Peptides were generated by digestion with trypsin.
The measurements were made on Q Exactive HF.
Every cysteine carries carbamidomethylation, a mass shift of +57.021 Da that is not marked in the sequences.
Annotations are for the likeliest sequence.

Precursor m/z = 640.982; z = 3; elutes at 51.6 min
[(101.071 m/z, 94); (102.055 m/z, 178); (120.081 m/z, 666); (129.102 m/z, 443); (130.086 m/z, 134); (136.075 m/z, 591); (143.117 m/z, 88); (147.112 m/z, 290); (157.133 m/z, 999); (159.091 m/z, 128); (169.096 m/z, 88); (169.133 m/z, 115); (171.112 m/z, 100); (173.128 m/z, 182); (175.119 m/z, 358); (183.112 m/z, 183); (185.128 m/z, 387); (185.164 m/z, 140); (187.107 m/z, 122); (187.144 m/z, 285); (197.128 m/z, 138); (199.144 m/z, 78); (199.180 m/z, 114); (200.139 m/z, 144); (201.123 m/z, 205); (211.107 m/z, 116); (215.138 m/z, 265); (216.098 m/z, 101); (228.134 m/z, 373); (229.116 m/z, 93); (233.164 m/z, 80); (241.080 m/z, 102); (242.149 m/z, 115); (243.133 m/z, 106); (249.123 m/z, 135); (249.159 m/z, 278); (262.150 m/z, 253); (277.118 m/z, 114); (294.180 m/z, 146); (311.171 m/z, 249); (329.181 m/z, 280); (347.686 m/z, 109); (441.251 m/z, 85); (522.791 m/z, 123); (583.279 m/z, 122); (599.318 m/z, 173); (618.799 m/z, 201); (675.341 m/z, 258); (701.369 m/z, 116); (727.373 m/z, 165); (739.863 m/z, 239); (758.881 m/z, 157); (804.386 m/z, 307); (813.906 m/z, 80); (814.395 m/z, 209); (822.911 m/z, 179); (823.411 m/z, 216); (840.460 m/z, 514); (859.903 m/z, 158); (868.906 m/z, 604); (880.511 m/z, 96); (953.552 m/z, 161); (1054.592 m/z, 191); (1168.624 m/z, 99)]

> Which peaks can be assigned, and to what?
175.119 y1 | 262.150 y2 | 347.686 y5++ | 583.279 y9++ | 618.799 y10++ | 675.341 y11++ | 739.863 y12++ | 804.386 y13++ | 868.906 y14++ | 185.128 b2 | 859.903 y14-H2O++ | 157.133 a2 | 102.055 E immonium | 120.081 F immonium

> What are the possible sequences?
AIEEELANLEDRFESR
Reliability: 99%
Not ruled out: none

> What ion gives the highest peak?
The signal at m/z 157.133 corresponds to a2, namely the first 2 residues (AI), charge 1+, minus CO.

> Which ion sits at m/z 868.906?
The peak at m/z 868.906 is y14++: the last 14 residues (EEELANLEDRFESR), charge 2+.

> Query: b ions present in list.
b2.

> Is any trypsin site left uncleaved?
Yes, 1: after R12.